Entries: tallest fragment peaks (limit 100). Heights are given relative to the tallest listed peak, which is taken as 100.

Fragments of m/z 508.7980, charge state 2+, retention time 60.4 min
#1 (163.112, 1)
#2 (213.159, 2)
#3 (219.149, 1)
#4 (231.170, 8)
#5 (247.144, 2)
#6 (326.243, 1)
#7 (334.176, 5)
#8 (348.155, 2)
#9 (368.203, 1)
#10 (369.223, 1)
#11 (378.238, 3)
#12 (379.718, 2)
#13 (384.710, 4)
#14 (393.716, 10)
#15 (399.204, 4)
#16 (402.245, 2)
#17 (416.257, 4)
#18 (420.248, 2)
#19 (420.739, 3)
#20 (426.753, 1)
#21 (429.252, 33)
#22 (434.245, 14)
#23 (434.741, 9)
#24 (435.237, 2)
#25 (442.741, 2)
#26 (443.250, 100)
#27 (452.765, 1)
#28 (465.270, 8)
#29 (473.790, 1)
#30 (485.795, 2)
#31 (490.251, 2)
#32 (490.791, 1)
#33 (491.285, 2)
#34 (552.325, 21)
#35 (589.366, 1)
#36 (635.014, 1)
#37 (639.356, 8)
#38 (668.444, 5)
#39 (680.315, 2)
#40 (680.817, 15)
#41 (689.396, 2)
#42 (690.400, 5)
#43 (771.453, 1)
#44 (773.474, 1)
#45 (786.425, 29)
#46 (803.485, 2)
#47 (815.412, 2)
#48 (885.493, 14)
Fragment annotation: y2-H2O (213.16) | int. FV-CO (219.15) | y2 (231.17) | int. FV (247.14) | int. SFV (334.18) | b3 (368.20) | y3 (378.24) | b7-H2O++ (384.71) | b7++ (393.72) | b8-H2O++ (434.25) | b8-NH3++ (434.74) | b8++ (443.25) | y4 (465.27) | b5 (552.33) | b6 (639.36) | b7 (786.43) | b8 (885.49)
Suggested sequence: NPRALSFVL [98%]
PTMs: none | Monoisotopic mass: 1015.5815 Da | Precursor mass error: -0.0 ppm | Share of listed intensity explained: 69% | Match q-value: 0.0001 | Species: Homo sapiens | Observed mass: 1015.581 Da | Order not shown by the fragments: N1-R3, A4-L5

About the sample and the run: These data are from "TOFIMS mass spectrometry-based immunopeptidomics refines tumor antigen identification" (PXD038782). The biological source of the sample is Homo sapiens. Sample conditions: extract: HLA ligand immunoaffinity purification; method: Orbitrap Fusion Lumos DDA. Protease digestion: not performed. Fragmentation type: CID.